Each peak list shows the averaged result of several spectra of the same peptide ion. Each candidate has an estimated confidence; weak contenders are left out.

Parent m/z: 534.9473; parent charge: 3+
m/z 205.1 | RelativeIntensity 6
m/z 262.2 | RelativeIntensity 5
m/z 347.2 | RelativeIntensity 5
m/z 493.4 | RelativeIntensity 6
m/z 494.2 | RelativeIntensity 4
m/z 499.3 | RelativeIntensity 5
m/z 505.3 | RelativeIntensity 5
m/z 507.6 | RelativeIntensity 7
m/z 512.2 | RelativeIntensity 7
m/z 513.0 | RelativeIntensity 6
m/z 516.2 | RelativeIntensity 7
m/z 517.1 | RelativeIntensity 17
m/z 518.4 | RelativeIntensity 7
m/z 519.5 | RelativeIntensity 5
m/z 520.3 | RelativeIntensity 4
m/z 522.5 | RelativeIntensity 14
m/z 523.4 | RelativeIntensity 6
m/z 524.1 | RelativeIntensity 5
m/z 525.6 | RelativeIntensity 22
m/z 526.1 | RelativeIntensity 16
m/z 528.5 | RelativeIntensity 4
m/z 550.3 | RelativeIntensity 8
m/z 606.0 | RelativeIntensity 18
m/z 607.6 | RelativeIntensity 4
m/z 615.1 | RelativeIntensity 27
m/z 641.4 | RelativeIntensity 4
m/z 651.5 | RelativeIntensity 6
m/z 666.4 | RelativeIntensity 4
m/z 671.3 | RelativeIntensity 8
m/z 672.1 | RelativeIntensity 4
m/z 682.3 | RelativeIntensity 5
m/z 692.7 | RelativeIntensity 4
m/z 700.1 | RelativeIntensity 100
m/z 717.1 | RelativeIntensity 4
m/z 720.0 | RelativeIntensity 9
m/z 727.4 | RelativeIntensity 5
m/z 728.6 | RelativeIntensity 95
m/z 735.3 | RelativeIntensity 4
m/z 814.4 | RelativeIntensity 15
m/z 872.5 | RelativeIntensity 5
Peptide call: FGGLENLHQIAFEK (very strong)
Modified residues: none
Molecular formula: C74H111N19O21
Theoretical neutral mass: 1601.8202 Da
Explained intensity: 59%
Backbone bonds with an ion: 8 of 13
From protein: Ribonucleases P/MRP protein subunit pop1 (pop1, Q9UTA4)
Taxon: Schizosaccharomyces pombe
Order not fixed by the main ion series: Q9-K14
Assigned peaks:
* 735.3 = y6
* 872.5 = y7
* 493.4 = y8(2+)
* 550.3 = y9(2+)
* 615.1 = y10(2+)
* 671.3 = y11(2+)
* 700.1 = y12(2+)
* 728.6 = y13(2+)
* 205.1 = b2
* 262.2 = b3
* 606.0 = y10-18(2+)
* 720.0 = b13-18(2+) or y13-17(2+)

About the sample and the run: The sample derives from Schizosaccharomyces pombe. Fragmentation mode: CID. Fragment m/z values are accurate only to about 0.5.